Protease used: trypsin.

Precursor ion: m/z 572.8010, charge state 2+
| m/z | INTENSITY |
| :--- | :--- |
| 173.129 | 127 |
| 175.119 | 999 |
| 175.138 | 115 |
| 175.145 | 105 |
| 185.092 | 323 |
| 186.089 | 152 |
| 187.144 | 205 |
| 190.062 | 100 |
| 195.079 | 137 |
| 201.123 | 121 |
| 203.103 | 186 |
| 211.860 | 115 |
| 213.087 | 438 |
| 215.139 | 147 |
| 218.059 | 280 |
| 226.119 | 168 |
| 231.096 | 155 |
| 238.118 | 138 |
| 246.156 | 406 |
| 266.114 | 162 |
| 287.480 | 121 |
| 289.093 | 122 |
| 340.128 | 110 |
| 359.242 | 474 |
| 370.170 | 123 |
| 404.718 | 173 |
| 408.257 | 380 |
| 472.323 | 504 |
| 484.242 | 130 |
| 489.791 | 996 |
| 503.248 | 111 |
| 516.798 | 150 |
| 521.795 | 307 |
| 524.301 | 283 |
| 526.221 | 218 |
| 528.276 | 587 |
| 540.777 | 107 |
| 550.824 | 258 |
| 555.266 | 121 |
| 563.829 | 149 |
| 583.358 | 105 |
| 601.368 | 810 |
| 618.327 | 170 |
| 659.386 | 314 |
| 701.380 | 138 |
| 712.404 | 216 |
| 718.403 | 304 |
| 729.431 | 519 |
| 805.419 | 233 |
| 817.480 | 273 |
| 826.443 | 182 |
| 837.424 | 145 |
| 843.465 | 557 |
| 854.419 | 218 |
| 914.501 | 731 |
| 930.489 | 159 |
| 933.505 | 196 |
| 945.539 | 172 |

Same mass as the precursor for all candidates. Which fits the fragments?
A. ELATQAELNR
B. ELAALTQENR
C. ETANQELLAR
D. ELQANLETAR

C, which is ETANQELLAR. Matched ions (b and y): 1 for A, 1 for B, 9 for C and 2 for D.

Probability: 99%
Interpreted peaks: y1 175.12, internal-AN 186.09, a2 203.10, b2-H2O 213.09, b2 231.10, y2 246.16, y3 359.24, y4 472.32, b5-H2O 526.22, y5-H2O 583.36, y5 601.37, y6-NH3 712.40, y6 729.43, y7-NH3 826.44, y7 843.47, y8 914.50